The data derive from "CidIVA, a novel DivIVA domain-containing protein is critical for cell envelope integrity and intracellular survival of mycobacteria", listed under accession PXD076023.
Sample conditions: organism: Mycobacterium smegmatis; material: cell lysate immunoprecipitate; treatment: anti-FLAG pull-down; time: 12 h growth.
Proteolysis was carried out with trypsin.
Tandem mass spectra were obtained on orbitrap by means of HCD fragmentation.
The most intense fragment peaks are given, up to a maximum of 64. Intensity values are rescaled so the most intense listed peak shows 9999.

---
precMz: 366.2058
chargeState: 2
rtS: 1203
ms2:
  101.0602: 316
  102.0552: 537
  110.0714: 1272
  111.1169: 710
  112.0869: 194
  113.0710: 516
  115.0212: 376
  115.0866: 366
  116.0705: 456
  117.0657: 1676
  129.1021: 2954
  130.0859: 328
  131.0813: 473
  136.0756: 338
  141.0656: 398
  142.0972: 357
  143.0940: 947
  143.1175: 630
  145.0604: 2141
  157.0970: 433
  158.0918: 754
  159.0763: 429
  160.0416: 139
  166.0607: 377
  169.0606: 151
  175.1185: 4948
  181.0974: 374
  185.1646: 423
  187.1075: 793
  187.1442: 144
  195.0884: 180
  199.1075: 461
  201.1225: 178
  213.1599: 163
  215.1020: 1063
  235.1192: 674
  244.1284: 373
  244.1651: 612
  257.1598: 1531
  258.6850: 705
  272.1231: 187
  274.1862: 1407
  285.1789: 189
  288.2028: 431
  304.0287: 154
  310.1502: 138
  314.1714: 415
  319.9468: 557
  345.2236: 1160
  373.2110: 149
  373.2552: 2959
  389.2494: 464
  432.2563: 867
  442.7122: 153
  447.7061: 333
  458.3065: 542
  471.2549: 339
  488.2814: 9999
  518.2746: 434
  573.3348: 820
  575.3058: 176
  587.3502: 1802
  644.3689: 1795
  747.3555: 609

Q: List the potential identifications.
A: SGVDVVR - 99%

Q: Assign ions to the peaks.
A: y4+ = 488.2814, y1+ = 175.1185, y3+ = 373.2552, int. GV-CO = 129.1021, b2+ = 145.0604, y5+ = 587.3502, y6+ = 644.3689, a2+ = 117.0657, y2-NH3+ = 257.1598, y2+ = 274.1862, int. VD = 215.1020, int. VD-CO = 187.1075, y1-NH3+ = 158.0918, int. GV = 157.0970, int. VDV = 314.1714, b3+ = 244.1284, y4-NH3+ = 471.2549, imm. R-NH3 = 112.0869, int. GVD = 272.1231

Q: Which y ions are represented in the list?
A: y1, y2, y3, y4, y5 and y6.

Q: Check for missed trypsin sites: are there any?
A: No missed sites.

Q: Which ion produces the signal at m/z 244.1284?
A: The m/z 244.1284 peak is b3+, meaning the first 3 residues (SGV), charge 1+.